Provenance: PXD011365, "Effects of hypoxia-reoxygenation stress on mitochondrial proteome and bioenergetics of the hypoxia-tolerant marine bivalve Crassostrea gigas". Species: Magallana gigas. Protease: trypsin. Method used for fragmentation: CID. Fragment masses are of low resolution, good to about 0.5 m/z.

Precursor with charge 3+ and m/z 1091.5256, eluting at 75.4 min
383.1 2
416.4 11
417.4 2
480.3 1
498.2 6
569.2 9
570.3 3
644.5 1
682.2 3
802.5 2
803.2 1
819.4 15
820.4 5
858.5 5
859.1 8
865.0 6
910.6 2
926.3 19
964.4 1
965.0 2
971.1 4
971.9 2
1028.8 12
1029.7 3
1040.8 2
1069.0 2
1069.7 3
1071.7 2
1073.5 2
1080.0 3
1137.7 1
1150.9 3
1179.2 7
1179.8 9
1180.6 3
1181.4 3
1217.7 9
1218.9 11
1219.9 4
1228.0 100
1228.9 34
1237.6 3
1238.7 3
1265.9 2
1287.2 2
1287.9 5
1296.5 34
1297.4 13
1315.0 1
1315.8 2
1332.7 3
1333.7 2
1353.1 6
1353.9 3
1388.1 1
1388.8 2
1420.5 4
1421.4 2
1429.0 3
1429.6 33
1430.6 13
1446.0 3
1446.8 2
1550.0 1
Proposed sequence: EN(-nh3)GVDAIHPGYGFLSERDDFAQQVLDAGIR 70% or something else 30%
Precursor neutral mass: 3271.555 Da
Fragment annotation: {"1228.0": "y22++", "1296.5": "y23++", "1429.6": "b26++", "819.4": "b8", "1028.8": "b19++", "1218.9": "y22-H2O++", "416.4": "y4", "569.2": "b6", "1217.7": "y11", "1179.2": "y21++", "498.2": "b5", "820.4": "b8 13C", "971.1": "b18++", "682.2": "b7", "1446.0": "y26++", "1332.7": "y12", "570.3": "b6 13C", "1150.9": "y20++", "383.1": "b4", "1333.7": "y12 13C", "417.4": "y4 13C"}